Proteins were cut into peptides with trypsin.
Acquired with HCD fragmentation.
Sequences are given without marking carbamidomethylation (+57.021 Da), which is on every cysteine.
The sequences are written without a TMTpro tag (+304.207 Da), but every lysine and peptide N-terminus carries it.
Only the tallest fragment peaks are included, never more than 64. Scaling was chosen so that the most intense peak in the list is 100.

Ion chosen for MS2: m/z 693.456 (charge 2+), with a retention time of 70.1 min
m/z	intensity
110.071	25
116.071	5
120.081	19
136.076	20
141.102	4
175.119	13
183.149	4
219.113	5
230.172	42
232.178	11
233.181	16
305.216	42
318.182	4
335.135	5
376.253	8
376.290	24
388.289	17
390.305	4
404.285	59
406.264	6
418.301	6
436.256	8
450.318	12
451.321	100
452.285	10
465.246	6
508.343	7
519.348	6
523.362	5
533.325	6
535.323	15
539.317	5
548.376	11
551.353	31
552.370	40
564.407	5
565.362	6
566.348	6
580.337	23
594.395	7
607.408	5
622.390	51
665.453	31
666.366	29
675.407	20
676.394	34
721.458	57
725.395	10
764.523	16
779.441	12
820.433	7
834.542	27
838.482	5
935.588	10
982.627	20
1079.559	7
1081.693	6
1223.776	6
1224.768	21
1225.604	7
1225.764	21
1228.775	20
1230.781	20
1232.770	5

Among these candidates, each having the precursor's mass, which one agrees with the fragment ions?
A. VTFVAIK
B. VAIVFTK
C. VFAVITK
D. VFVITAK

C.

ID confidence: 0.99
Peak assignments: 451.321: y1 +K, 552.370: y2 +T, 665.453: y3 +I, 764.523: y4 +V, 982.627: y6 +FA, 404.285: b1 +V, 551.353: b2 +F, 622.390: b3 +A, 721.458: b4 +V, 834.542: b5 +I, 935.588: b6 +T, 376.290: a1, 523.362: a2, 594.395: a3, 219.113: int FA, 318.182: int FAV, 120.081: immonium F, 305.216: whole tag